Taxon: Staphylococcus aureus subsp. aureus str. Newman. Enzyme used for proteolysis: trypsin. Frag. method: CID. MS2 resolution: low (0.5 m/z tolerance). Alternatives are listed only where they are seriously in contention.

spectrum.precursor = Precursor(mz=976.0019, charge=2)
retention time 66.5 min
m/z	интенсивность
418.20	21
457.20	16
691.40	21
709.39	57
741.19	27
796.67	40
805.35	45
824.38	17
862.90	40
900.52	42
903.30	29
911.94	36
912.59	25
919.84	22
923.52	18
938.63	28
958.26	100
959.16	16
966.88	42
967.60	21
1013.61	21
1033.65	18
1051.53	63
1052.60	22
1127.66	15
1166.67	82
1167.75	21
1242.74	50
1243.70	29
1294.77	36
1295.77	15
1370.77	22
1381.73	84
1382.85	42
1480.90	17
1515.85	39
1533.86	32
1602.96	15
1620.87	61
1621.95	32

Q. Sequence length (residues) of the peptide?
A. Peptide length = 17 residues.

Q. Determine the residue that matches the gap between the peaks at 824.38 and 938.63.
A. Gap: 114.25 | Match: asparagine (N) | Residue mass: 114.04

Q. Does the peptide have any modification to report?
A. No modifications to list.

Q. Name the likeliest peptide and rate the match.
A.
#1 ILDEVSKDLNDKYSPSK, 99%

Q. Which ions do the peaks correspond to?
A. 1381.73 [y12], 1166.67 [y10], 1051.53 [y9], 1620.87 [b14], 709.39 [y6], 1242.74 [b11], 805.35 [y14^2+], 1382.85 [y12 isotope], 966.88 [p-H2O^2+], 900.52 [b8], 862.90 [y15^2+], 1515.85 [b13-H2O], 1294.77 [y11], 1621.95 [b14 isotope], 1533.86 [b13], 1243.70 [b11 isotope], 903.30 [b16^2+], 938.63 [y8], 741.19 [y13^2+], 1052.60 [y9 isotope], 919.84 [y16^2+], 1370.77 [b12], 1167.75 [y10 isotope], 1013.61 [b9], 691.40 [y6-H2O or y12^2+], 418.20 [y4], 1033.65 [y9-H2O], 824.38 [y7], 1480.90 [y13], 1127.66 [b10], 1602.96 [b14-H2O], 1295.77 [y11 isotope]

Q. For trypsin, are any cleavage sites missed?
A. Yes: after K7 and K12 (2 in all).

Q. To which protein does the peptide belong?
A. Capsular polysaccharide type 5 biosynthesis protein cap5A (cap5A, P95695), residues 86 to 102.